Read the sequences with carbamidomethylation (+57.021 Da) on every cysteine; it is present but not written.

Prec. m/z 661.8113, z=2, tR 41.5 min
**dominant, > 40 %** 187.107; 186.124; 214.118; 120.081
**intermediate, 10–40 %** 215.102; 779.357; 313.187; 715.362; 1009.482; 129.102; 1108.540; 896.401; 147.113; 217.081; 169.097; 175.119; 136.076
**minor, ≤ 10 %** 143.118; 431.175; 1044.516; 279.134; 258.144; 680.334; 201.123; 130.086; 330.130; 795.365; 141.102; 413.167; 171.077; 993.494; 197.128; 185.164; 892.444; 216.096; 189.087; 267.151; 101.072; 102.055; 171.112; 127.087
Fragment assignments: 147.113 y1; 779.357 y7; 892.444 y8; 993.494 y9; 215.102 b2; 330.130 b3; 431.175 b4; 129.102 y1-H2O; 130.086 y1-NH3; 258.144 y2-H2O; 715.362 y7-CH4SO; 1044.516 y10-CH4SO; 413.167 b4-H2O; 187.107 a2; 102.055 immonium E
Proposed sequence: DVDTLGM[Oxidation]ADIEK, probability 0.90
Mods: oxidation on M7
Matched intensity: 42%
Bond coverage: 5 of 11
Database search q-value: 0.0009
Protein match: Dihydrolipoyllysine-residue succinyltransferase component of 2-oxoglutarate dehydrogenase complex (sucB, P0AFG7)
Position in protein: 286-297
Stretches of unproven order: D1-V2, G6-E11

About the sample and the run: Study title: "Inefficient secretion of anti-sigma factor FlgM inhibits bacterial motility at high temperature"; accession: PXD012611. The sample analysed here came from Escherichia coli. Conditions of this sample: run type: fraction series; material: cells; pool: peptides of all growth temperatures (37°C and 42°C); extract: high pH reversed-phase peptide fraction. Proteins were digested with trypsin. Which instrument? Q Exactive.